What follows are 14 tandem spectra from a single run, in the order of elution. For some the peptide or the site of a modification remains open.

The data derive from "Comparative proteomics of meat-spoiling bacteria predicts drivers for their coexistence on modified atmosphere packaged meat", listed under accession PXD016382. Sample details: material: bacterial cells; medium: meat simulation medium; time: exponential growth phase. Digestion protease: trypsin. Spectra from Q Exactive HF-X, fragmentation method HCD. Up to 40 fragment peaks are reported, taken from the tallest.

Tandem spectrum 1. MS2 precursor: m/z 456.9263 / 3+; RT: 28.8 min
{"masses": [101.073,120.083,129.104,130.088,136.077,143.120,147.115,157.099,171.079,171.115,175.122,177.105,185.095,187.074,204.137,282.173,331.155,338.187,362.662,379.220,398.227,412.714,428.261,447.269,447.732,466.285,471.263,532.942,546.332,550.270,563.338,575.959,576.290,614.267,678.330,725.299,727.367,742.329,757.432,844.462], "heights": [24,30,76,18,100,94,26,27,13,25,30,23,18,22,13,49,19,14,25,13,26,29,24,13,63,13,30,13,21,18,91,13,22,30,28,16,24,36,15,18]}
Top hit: KIDAPSGT[Dehydrated]AVQTAK (confidence 0.35); alternatively none of these (confidence 0.65)
Fragment annotation:
m/z 101.073: imm Q
m/z 129.104: y1-18
m/z 130.088: y1-17
m/z 147.115: y1
m/z 379.220: y8^2+
m/z 428.261: b4
m/z 471.263: y10^2+
m/z 546.332: y5
m/z 757.432: y8
m/z 844.462: y9

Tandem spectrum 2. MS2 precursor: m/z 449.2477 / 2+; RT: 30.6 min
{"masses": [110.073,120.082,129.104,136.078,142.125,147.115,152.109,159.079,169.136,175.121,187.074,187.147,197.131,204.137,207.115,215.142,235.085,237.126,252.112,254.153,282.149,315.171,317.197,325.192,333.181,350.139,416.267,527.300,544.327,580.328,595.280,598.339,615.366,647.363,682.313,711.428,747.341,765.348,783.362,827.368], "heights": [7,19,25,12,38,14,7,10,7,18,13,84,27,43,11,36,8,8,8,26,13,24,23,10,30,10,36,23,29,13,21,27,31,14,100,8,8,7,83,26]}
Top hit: none found

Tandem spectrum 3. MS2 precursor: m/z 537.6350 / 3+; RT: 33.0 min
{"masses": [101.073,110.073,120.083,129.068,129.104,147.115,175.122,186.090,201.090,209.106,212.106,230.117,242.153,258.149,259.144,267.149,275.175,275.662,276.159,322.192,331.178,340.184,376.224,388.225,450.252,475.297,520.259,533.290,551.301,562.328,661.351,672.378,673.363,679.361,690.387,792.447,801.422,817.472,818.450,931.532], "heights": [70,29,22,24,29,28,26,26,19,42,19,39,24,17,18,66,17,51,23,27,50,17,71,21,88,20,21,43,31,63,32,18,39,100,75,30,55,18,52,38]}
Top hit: HALQTQLQQSVTQK isolated at M+1 (confidence 0.99)
Elemental formula: C68H116N22O23
Matched intensity: 82%
Bonds covered: 12 of 13
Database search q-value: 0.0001
Protein's organism: Leuconostoc gasicomitatum
Fragment annotation:
m/z 101.073: imm Q
m/z 110.073: imm H
m/z 129.104: y1-18
m/z 147.115: y1
m/z 209.106: b2
m/z 212.106: int(QT-18)
m/z 230.117: int(QT)
m/z 242.153: int(LQ)
m/z 258.149: y2-17
m/z 267.149: b5-18^2+
m/z 275.175: y2
m/z 322.192: b3
m/z 331.178: b6-18^2+
m/z 340.184: b6^2+
m/z 376.224: y3
m/z 450.252: b4
m/z 475.297: y4
m/z 533.290: b5-18
m/z 551.301: b5
m/z 562.328: y5
m/z 661.351: b6-18
m/z 672.378: y6-18
m/z 673.363: y6-17
m/z 679.361: b6
m/z 690.387: y6
m/z 792.447: b7
m/z 801.422: y7-17
m/z 818.450: y7
m/z 931.532: y8

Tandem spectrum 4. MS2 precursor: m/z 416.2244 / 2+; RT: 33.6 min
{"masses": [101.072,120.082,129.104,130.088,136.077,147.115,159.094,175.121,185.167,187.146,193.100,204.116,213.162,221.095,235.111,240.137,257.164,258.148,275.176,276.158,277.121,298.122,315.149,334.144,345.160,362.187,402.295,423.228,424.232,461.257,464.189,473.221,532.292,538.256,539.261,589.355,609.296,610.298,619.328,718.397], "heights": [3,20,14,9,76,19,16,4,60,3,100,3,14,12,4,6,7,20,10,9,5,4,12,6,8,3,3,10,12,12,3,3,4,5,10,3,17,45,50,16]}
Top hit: PMDVIEK (confidence 0.25); alternatively none of these (confidence 0.75)
Fragment annotation:
m/z 129.104: y1-18
m/z 130.088: y1-17
m/z 147.115: y1
m/z 258.148: y2-18
m/z 276.158: y2

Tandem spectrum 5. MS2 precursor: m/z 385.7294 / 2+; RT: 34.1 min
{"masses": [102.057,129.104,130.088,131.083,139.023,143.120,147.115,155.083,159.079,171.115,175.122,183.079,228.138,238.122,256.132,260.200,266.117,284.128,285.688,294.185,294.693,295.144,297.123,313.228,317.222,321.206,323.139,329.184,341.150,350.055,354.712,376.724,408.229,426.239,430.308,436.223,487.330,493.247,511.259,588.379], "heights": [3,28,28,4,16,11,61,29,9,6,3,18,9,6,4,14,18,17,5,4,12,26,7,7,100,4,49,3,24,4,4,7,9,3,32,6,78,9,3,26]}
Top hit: no confident match

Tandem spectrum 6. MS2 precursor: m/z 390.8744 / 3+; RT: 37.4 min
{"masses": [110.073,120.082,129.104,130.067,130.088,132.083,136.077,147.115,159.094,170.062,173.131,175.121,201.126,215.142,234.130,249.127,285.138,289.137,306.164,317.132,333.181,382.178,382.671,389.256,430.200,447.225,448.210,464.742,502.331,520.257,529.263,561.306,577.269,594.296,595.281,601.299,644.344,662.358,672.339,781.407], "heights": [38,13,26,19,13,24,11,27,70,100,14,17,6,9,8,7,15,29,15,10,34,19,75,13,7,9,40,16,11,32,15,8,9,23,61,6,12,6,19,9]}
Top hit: IEFHT[Dehydrated]GDTLR (confidence 0.80); alternatively none of these (confidence 0.20)
Fragment annotation:
m/z 110.073: imm H
m/z 120.082: imm F
m/z 175.121: y1
m/z 215.142: a2
m/z 389.256: y3
m/z 464.742: y8^2+
m/z 520.257: y9-18^2+
m/z 529.263: y9^2+
m/z 561.306: y5
m/z 644.344: y6
m/z 781.407: y7

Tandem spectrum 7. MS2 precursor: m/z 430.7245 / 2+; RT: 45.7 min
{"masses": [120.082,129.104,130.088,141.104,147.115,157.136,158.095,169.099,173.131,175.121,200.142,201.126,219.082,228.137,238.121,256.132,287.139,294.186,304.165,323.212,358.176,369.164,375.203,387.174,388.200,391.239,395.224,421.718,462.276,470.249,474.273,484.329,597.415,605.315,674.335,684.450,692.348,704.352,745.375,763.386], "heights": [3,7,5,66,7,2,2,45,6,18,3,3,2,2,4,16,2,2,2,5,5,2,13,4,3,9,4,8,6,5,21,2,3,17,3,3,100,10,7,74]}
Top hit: PASMVAER (confidence 0.99)
Elemental formula: C35H61N11O12S
Matched intensity: 83%
Bonds covered: 7 of 7
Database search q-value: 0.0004
Protein's organism: Leuconostoc gelidum
Peptide ends: one end was not made by the enzyme
Fragment annotation:
m/z 141.104: a2
m/z 158.095: y1-17
m/z 169.099: b2
m/z 175.121: y1
m/z 219.082: int(SM)
m/z 228.137: a3
m/z 238.121: b3-18
m/z 256.132: b3
m/z 287.139: y2-17
m/z 304.165: y2
m/z 358.176: y3-17
m/z 369.164: b4-18
m/z 375.203: y3
m/z 387.174: b4
m/z 421.718: precursor-18^2+
m/z 474.273: y4
m/z 605.315: y5
m/z 674.335: y6-18
m/z 692.348: y6
m/z 745.375: y7-18
m/z 763.386: y7

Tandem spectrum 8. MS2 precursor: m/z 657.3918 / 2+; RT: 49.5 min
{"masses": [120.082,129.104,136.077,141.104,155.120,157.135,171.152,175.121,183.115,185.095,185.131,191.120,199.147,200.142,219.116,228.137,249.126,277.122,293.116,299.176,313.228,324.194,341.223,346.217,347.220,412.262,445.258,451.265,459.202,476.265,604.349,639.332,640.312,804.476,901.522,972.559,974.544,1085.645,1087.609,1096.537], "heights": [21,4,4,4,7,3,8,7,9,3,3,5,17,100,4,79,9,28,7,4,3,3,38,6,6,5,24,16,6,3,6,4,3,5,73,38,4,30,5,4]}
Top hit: NIIAPSLSIQTR isolated at M+1 (confidence 0.85); alternatively none of these (confidence 0.15)
Elemental formula: C57H101N17O18
Matched intensity: 67%
Bonds covered: 5 of 11
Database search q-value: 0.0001
Fragment annotation:
m/z 157.135: int(IA-28)
m/z 175.121: y1
m/z 185.095: int(PS)
m/z 185.131: int(IA)
m/z 200.142: a2
m/z 228.137: b2
m/z 313.228: a3
m/z 324.194: b3-17
m/z 341.223: b3
m/z 412.262: b4
m/z 451.265: y8^2+
m/z 604.349: y5
m/z 901.522: y8
m/z 972.559: y9
m/z 1085.645: y10

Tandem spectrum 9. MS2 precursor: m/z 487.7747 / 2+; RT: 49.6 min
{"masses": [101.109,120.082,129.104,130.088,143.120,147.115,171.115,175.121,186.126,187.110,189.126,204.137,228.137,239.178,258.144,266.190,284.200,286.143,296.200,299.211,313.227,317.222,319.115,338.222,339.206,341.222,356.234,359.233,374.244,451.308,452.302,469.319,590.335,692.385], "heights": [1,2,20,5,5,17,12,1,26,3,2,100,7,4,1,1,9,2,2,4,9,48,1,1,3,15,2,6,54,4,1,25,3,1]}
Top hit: N[Deamidated]GLVPFAQK (confidence 0.35); alternatively none of these (confidence 0.65)
Fragment annotation:
m/z 101.109: imm K
m/z 120.082: imm F
m/z 129.104: y1-18
m/z 130.088: y1-17
m/z 147.115: y1
m/z 258.144: a3
m/z 286.143: b3
m/z 590.335: y5

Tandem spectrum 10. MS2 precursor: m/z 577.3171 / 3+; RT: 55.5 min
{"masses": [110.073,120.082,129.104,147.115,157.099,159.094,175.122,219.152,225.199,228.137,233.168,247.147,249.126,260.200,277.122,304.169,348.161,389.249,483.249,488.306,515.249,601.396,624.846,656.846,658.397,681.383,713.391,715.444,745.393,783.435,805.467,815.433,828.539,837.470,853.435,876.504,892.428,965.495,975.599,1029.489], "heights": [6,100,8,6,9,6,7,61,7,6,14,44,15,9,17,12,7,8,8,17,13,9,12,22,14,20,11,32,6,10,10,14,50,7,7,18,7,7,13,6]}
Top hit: VGFLGLLHM[Oxidation]DVVQER isolated at M+1 (confidence 0.99)
Elemental formula: C77H125N21O22S
Matched intensity: 39%
Bonds covered: 9 of 14
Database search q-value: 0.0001
Fragment annotation:
m/z 110.073: imm H
m/z 120.082: imm F
m/z 129.104: a2
m/z 157.099: b2
m/z 175.122: y1
m/z 304.169: b3
m/z 483.249: y8-64^2+
m/z 515.249: y8^2+
m/z 624.846: y11-64^2+
m/z 656.846: y11^2+
m/z 713.391: b13^2+
m/z 745.393: y6
m/z 783.435: y14-64^2+
m/z 815.433: y14^2+
m/z 892.428: y7
m/z 965.495: y8-64
m/z 1029.489: y8

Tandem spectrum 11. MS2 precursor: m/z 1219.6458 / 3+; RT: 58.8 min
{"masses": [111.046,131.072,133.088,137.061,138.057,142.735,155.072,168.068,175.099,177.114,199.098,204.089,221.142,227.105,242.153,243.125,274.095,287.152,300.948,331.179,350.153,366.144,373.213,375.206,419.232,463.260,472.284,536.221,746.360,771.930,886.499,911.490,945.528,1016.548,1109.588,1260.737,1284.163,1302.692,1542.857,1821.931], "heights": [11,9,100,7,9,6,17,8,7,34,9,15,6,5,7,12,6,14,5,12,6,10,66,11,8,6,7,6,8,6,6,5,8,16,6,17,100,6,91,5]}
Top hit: DWIFSRQRYWGEPIPVIHWEDGTTTLVPEK isolated at M+1 (confidence 0.60); alternatively none of these (confidence 0.40)
Fragment annotation:
m/z 373.213: y3
m/z 472.284: y4
m/z 536.221: int(YWGE)
m/z 911.490: y16^2+
m/z 945.528: y9
m/z 1016.548: y18^2+
m/z 1109.588: y20^2+
m/z 1284.163: y22^2+
m/z 1821.931: y16

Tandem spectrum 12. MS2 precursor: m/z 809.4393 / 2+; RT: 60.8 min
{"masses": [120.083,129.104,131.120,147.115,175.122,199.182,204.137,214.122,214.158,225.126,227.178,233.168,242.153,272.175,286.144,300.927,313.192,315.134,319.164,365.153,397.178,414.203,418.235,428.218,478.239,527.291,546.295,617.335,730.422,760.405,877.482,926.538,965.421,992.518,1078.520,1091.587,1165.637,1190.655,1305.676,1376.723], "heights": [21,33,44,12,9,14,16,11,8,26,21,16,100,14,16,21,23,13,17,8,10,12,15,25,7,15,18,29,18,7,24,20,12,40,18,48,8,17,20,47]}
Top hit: LQADVVDFLAQVN[Deamidated]GK (confidence 0.99)
Elemental formula: C72H116N18O24
Matched intensity: 72%
Bonds covered: 13 of 14
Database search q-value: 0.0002
Fragment annotation:
m/z 120.083: imm F
m/z 129.104: y1-18
m/z 147.115: y1
m/z 204.137: y2
m/z 214.158: a2
m/z 225.126: b2-17
m/z 242.153: b2
m/z 286.144: int(ADV)
m/z 313.192: b3
m/z 315.134: int(QAD)
m/z 319.164: y3
m/z 414.203: int(QADV)
m/z 418.235: y4
m/z 428.218: b4
m/z 527.291: b5
m/z 546.295: y5
m/z 617.335: y6
m/z 730.422: y7
m/z 877.482: y8
m/z 992.518: y9
m/z 1091.587: y10
m/z 1190.655: y11
m/z 1305.676: y12
m/z 1376.723: y13

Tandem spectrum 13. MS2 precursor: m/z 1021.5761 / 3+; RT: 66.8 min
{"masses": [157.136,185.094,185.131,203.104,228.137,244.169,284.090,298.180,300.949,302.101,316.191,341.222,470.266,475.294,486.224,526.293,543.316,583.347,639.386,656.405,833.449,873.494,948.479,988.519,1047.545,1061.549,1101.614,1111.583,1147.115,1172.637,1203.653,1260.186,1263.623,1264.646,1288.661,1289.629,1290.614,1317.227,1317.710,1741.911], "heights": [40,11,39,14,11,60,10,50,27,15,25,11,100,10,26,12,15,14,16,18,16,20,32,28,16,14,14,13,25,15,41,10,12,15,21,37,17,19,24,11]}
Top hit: TTLLNILATLEHPTNGTVALN[Deamidated]GNNITNIK isolated at M+1 (confidence 0.85); alternatively none of these (confidence 0.15)
Elemental formula: C133H225N37O45
Matched intensity: 41%
Bonds covered: 13 of 28
Fragment annotation:
m/z 185.094: b2-18
m/z 203.104: b2
m/z 298.180: b3-18
m/z 316.191: b3
m/z 341.222: int(LLN)
m/z 475.294: y4
m/z 526.293: b5-17
m/z 543.316: b5
m/z 639.386: b6-17
m/z 656.405: b6
m/z 873.494: y8
m/z 988.519: y9
m/z 1101.614: y10
m/z 1111.583: y21^2+
m/z 1147.115: y22^2+
m/z 1172.637: y11
m/z 1203.653: y23^2+
m/z 1260.186: y24^2+
m/z 1317.227: y25^2+
m/z 1741.911: y17

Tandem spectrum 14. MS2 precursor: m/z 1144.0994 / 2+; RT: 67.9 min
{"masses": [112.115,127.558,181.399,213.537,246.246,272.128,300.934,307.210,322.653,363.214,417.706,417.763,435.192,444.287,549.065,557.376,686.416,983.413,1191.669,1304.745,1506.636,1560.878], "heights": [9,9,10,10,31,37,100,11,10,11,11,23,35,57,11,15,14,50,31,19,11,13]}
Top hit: [Carbamyl]-EVYYEANAITYLQELPSIK (confidence 0.40); alternatively none of these (confidence 0.60)
Fragment annotation:
m/z 272.128: b2
m/z 435.192: b3
m/z 444.287: y4
m/z 557.376: y5
m/z 686.416: y6
m/z 983.413: b8
m/z 1191.669: y10
m/z 1304.745: y11
m/z 1560.878: y14